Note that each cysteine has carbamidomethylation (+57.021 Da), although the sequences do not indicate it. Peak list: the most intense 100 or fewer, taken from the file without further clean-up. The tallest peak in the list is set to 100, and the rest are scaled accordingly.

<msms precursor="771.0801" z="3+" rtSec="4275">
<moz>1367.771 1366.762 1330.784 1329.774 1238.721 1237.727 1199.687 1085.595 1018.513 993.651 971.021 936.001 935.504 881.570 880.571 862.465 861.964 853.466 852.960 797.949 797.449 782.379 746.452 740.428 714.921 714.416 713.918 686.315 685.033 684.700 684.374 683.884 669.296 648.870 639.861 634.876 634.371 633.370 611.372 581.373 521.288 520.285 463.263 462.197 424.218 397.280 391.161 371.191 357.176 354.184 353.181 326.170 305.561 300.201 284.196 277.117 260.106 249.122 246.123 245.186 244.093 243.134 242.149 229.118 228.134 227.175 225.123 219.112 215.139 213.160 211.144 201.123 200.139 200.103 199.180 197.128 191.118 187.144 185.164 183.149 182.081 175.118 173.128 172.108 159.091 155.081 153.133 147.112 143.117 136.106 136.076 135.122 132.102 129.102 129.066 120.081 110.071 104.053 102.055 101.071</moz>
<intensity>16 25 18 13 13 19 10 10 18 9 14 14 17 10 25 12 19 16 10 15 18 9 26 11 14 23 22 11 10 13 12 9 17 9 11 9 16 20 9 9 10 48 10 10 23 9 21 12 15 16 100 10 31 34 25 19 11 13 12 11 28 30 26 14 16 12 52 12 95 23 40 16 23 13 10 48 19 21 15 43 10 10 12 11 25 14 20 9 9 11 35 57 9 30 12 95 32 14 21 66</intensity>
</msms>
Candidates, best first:
* ELQAFENIEDEIK[+6.0201]LIGYFK[+6.0201] | high
Chemical formula: C95[13C]12H163N23O33
Error: -0.1 ppm
Explained intensity: 65%
From protein: Calsequestrin-1 (Casq1, O09165)
Position in protein: 169-187
Precursor neutral mass: 2310.218 Da
Order not fixed by the main ion series: E1-L2, D10-E11
Peak annotations: y1 at 153.133, y2 at 300.201, y3 at 463.263, y4 at 520.285, y5 at 633.370, y6 at 746.452, y7 at 880.571, y8 at 993.651, y10 at 1237.727, y11 at 1366.762, y11++ at 683.884, y12++ at 740.428, y13++ at 797.449, y14++ at 861.964, y15++ at 935.504, y16++ at 971.021, b2 at 243.134, b3 at 371.191, y1-H2O at 135.122, y1-NH3 at 136.106, y14-H2O++ at 852.960, b2-H2O at 225.123, b3-H2O at 353.181, b4-H2O at 424.218, a1 at 102.055, a2 at 215.139, QA-CO internal at 172.108, AF-CO internal at 191.118, LI-CO internal at 199.180, QA internal at 200.103, NI-CO internal at 200.139, AF internal at 219.112, LI internal at 227.175, NI internal at 228.134, LQ internal at 242.149, EN internal at 244.093, FE-CO internal at 249.122, FE internal at 277.117, LIG internal at 284.196, ENI internal at 357.176, FEN internal at 391.161, AFEN internal at 462.197, Q immonium at 101.071, F immonium at 120.081, Y immonium at 136.076, b3-H2O isotope at 354.184, y4 isotope at 521.288, y5 isotope at 634.371, y13++ isotope at 797.949, y14-H2O++ isotope at 853.466, y14++ isotope at 862.465, y7 isotope at 881.570, y15++ isotope at 936.001, y10 isotope at 1238.721, y11 isotope at 1367.771

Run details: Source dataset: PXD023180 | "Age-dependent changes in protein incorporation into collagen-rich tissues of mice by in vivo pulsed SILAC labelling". The sample material stems from Mus musculus. Conditions of this sample: treatment: pulsed SILAC heavy lysine diet. Digestion: trypsin. The experiment used HCD for fragmentation.